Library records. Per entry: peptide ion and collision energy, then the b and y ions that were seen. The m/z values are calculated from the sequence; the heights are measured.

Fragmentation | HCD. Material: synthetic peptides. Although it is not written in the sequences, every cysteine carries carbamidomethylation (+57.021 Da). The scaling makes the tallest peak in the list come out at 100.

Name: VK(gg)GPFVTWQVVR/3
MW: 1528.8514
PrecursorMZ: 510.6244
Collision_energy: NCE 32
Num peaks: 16
175.119 23 y1
274.187 14 y2
342.214 7 b2
344.200 11 y5 2+
373.256 42 y3
399.235 7 b3
422.240 6 b7 2+
444.259 3 y7 2+
496.288 3 b4
501.314 100 y4
643.356 62 b5
687.394 91 y5
742.425 39 b6
788.441 84 y6
843.472 18 b7
887.510 6 y7

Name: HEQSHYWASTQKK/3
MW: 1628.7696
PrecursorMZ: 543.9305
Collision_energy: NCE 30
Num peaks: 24
147.113 35 y1
267.109 19 b2
275.208 19 y2
310.133 100 b5 2+
391.664 62 b6 2+
424.735 15 y7 2+
482.199 19 b4
484.704 35 b7 2+
504.314 12 y4
506.267 31 y8 2+
520.223 54 b8 2+
563.739 12 b9 2+
591.346 35 y5
619.258 73 b5
662.383 92 y6
678.292 12 b11 2+
682.341 8 y11 2+
742.339 8 b12 2+
746.863 42 y12 2+
782.322 38 b6
848.462 88 y7
968.401 4 b7
1011.526 27 y8
1039.438 8 b8

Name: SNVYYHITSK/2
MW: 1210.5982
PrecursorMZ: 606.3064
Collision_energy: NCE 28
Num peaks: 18
147.113 7 y1
202.082 100 b2
234.145 9 y2
301.151 39 b3
335.193 15 y3
374.703 2 y6 2+
448.277 11 y4
456.235 6 y7 2+
505.769 20 y8 2+
562.790 4 y9 2+
585.336 28 y5
627.277 3 b5
748.399 55 y6
764.336 8 b6
877.420 6 b7
911.462 94 y7
978.468 3 b8
1010.531 32 y8

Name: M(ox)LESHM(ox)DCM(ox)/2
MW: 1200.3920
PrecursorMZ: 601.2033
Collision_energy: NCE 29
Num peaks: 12
166.053 100 y1
261.127 74 b2
326.084 44 y2
390.169 39 b3
518.680 19 b8 2+
527.686 16 y8 2+
588.146 27 y4
725.205 18 y5
812.237 45 y6
941.280 98 y7
1036.353 44 b8
1054.364 23 y8

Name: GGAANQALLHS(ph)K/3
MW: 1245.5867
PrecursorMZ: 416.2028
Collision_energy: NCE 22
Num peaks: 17
115.050 20 b2
147.113 8 y1
186.087 32 b3
257.124 11 b4
314.111 5 y2
339.173 3 y5 2+
438.721 5 y7 2+
451.170 7 y3
495.742 44 y8 2+
499.226 4 b6
531.261 100 y9 2+
564.254 13 y4
566.779 59 y10 2+
570.263 3 b7
595.290 8 y11 2+
677.338 15 y5
748.375 14 y6

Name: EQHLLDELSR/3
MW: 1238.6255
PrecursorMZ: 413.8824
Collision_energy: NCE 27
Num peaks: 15
175.119 16 y1
188.121 4 y3 2+
262.151 100 y2
310.156 1 y5 2+
375.235 77 y3
395.167 20 b3
491.769 3 y8 2+
504.278 44 y4
508.251 15 b4
619.305 53 y5
621.336 4 b5
732.389 5 y6
736.362 5 b6
845.473 2 y7
865.405 5 b7

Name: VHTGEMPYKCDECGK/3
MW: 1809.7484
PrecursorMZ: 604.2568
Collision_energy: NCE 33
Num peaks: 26
147.113 9 y1
204.134 18 y2
237.135 100 b2
338.182 9 b3
364.165 25 y3
384.636 3 y6 2+
448.684 11 y7 2+
493.208 17 y4
524.246 13 b5
530.215 4 y8 2+
578.742 43 y9 2+
608.234 16 y5
644.262 27 y10 2+
655.287 20 b6
708.783 3 y11 2+
724.303 1 b12 2+
737.294 23 y12 2+
768.265 58 y6
787.818 73 y13 2+
832.829 1 b14 2+
856.347 4 y14 2+
896.360 30 y7
915.403 5 b8
1059.423 12 y8
1156.476 46 y9
1287.517 4 y10

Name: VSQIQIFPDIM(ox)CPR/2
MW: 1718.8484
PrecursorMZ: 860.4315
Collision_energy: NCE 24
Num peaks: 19
272.172 3 y2
315.166 20 b3
428.250 20 b4
432.202 3 y3
526.239 1 y8 2+
556.309 20 b5
579.238 5 y4
646.810 3 y10 2+
669.393 30 b6
692.322 6 y5
703.352 6 y11 2+
767.381 3 y12 2+
807.349 3 y6
816.461 22 b7
904.402 100 y7
1051.470 88 y8
1164.554 33 y9
1292.613 28 y10
1405.697 6 y11

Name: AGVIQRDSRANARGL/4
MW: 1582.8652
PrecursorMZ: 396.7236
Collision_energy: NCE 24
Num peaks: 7
129.066 3 b2
228.134 1 b3
415.225 8 y11 3+
422.741 22 y8 2+
452.920 30 y12 3+
485.943 32 y13 3+
504.950 100 y14 3+

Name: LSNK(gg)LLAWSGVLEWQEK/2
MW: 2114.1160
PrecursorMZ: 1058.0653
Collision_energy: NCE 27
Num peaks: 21
404.214 12 y3
557.304 29 b4
590.293 41 y4
670.388 68 b5
719.336 21 y5
783.472 47 b6
832.420 34 y6
854.509 56 b7
900.986 11 y14 2+
931.488 8 y7
988.510 38 y8
1001.523 22 y16 2+
1040.589 46 b8
1075.542 76 y9
1127.621 11 b9
1261.621 87 y10
1283.711 8 b11
1332.658 100 y11
1396.795 10 b12
1445.742 62 y12
1558.826 23 y13